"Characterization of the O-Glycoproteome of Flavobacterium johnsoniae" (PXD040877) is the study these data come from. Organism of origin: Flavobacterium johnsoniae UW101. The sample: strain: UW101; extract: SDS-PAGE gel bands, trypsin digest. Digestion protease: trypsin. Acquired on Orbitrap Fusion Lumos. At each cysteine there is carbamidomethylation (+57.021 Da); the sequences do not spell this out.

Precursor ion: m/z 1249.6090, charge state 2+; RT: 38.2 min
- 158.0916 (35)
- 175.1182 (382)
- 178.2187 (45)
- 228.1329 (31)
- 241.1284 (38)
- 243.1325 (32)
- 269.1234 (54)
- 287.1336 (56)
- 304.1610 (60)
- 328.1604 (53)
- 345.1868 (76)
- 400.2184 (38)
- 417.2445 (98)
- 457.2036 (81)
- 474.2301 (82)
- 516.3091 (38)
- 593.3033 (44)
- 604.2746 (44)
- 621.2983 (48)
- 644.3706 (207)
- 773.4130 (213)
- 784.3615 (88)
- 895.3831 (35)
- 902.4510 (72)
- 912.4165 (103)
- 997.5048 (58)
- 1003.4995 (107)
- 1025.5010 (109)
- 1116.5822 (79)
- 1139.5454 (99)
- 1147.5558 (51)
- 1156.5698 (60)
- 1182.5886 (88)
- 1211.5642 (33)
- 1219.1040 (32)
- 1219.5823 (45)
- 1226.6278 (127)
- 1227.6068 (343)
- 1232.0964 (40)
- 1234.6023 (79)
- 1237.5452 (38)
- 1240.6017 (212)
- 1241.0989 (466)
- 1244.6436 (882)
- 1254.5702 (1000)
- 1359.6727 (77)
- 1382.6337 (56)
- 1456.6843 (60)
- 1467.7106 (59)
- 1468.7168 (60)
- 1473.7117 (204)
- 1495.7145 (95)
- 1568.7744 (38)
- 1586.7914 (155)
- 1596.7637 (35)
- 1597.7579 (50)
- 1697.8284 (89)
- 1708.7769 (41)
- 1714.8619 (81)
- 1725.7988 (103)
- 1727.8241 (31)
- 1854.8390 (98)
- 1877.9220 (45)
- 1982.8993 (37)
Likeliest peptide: STREFYQINDQLTEEQVIER (confident, 99%)
Theoretical neutral mass: 2497.2085 Da
Share of listed intensity explained: 92%
Backbone bonds with an ion: 17 of 19
From protein: Outer membrane efflux protein (Fjoh_1266, A5FKH5)
Position in protein: 127-146
Precursor neutral mass: 2497.203 Da
Order taken from the database: S1-R3
Identified fragments:
| m/z | ion |
|---|---|
| 1254.57 | b10 |
| 1244.64 | y10 |
| 1241.10 | precursor-NH3²⁺ |
| 175.12 | y1 |
| 1227.61 | y10-NH3 |
| 773.41 | y6 |
| 1240.60 | precursor-H2O²⁺ |
| 644.37 | y5 |
| 1473.71 | y12 |
| 1586.79 | y13 |
| 1226.63 | y10-H2O |
| 1025.50 | b8 |
| 1003.50 | y8 |
| 912.42 | b7 |
| 1725.80 | b14 |
| 1139.55 | b9 |
| 417.24 | y3 |
| 1854.84 | b15 |
| 1495.71 | b12 |
| 1697.83 | y14-NH3 |
| 784.36 | b6 |
| 474.23 | b4 |
| 457.20 | b4-NH3 |
| 1714.86 | y14 |
| 1116.58 | y9 |
| 1359.67 | y11 |
| 345.19 | b3 |
| 902.45 | y7 |
| 1468.72 | a12 M+1 |
| 304.16 | y2 |
| 1456.68 | y12-NH3 |
| 1467.71 | a12 |
| 997.50 | a8 |
| 1382.63 | b11 |
| 287.13 | y2-NH3 |
| 328.16 | b3-NH3 |
| 1597.76 | b13 M+1 |
| 621.30 | b5 |
| 1877.92 | y15 |
| 593.30 | a5 |
| 604.27 | b5-NH3 |
| 1708.78 | b14-NH3 |
| 400.22 | y3-NH3 |
| 1237.55 | b10-NH3 |
| 1568.77 | y13-H2O |
| 516.31 | y4 |
| 1982.90 | b16 |
| 158.09 | y1-NH3 |
| 1596.76 | b13 |
| 895.38 | b7-NH3 |
| 243.13 | internal IE |
| 228.13 | internal IN |